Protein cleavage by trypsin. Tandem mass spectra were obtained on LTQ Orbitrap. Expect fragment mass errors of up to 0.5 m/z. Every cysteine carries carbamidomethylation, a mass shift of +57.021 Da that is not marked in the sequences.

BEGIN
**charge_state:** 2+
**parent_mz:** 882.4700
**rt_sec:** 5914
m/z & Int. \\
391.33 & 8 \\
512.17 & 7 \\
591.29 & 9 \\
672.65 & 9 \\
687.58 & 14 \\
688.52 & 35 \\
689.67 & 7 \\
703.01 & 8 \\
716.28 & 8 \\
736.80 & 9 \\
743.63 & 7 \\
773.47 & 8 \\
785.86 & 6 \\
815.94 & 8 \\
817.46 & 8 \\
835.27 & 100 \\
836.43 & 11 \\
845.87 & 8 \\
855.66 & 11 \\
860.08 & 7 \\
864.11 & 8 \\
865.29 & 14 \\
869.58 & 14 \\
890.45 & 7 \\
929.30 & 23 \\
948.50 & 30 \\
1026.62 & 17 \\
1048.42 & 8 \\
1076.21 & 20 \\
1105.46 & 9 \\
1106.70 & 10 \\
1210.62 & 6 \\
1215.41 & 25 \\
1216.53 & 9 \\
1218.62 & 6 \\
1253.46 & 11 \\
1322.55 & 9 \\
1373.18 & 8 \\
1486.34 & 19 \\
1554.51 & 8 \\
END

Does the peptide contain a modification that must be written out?
Yes, a heavy SILAC label on R15.

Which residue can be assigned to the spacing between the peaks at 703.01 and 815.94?
The residue mass of leucine or isoleucine (L/I) is 113.08, which matches the gap of 112.93.

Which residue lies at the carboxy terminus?
R, that is, arginine.

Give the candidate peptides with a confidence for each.
LCDCPGLIFPSLLPR(+6), probability 0.99

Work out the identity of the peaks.
y_3 at 391.33, y_5 at 591.29, y_7 at 835.27, y_8 at 948.50, y_11 at 1215.41, b_6 at 703.01, b_7 at 815.94, b_8 at 929.30, b_9 at 1076.21, b_13 at 1486.34, y_13-H2O^2 at 736.80, y_12^2 or y_6 at 688.52, y_7+i at 836.43, y_11+i at 1216.53

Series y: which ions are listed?
y3, y5, y7, y8 and y11.

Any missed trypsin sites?
Zero missed sites.